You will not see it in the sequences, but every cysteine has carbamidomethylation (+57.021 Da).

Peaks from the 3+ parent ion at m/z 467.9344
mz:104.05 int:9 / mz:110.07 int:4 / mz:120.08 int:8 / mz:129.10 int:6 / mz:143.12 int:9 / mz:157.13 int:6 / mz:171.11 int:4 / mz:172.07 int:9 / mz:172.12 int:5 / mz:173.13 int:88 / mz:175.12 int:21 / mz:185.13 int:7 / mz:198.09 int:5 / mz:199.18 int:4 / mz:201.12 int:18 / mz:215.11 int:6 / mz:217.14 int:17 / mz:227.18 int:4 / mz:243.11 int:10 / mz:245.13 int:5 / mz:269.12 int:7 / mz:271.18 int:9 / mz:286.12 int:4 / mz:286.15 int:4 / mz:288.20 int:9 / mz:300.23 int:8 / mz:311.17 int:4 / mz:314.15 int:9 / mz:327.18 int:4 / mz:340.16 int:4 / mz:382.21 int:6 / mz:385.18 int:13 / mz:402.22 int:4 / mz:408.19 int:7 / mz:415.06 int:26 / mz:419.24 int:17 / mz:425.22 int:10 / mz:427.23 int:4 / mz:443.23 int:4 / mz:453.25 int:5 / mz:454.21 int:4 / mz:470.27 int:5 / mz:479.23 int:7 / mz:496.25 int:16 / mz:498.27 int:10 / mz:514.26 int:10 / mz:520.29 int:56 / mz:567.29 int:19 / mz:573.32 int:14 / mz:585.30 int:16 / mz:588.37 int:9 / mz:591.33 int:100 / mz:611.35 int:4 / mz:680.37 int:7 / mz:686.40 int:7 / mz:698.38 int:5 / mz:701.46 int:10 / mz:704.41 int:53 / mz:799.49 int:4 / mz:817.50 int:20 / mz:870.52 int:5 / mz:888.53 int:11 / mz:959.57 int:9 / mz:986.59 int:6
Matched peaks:
immonium M: 104.05
internal-LG-CO: 143.12
internal-AL-CO: 157.13
internal-LG: 171.11
internal-GGG: 172.07
a_2: 173.13
y_1: 175.12
internal-AL: 185.13
internal-LL-CO: 199.18
b_2: 201.12
internal-ML-CO: 217.14
internal-LL: 227.18
internal-GGGA: 243.11
internal-ML: 245.13
y_2-NH3: 271.18
y_2: 288.20
y_3-NH3: 402.22
y_3: 419.24
b_6-H2O: 425.22
b_6: 443.23
b_7-H2O: 496.25
b_7: 514.26
y_4: 520.29
b_8-H2O: 567.29
y_5-H2O: 573.32
b_8: 585.30
y_5: 591.33
b_9-H2O: 680.37
y_6-H2O: 686.40
b_9: 698.38
y_6: 704.41
y_7-H2O: 799.49
y_7: 817.50
y_8-H2O: 870.52
y_8: 888.53
y_9: 959.57
Proposed peptides:
1) SLGGGAAALLATMLR: secure
Elemental formula: C60H108N18O18S
Theoretical neutral mass: 1400.7810 Da
Precursor mass error: +0.3 ppm
Explained intensity: 76%
Bonds covered: 10 of 14
Protein: Diacylglycerol lipase-beta (DAGLB, Q8NCG7)
Residues: 443-457
Taxon: Homo sapiens
Neutral mass: 1400.781 Da

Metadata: Source species: Homo sapiens. Experimental condition: material: kidney tissue; method: LC-MS/MS, Q Exactive HF. MS/MS fragmentation: HCD.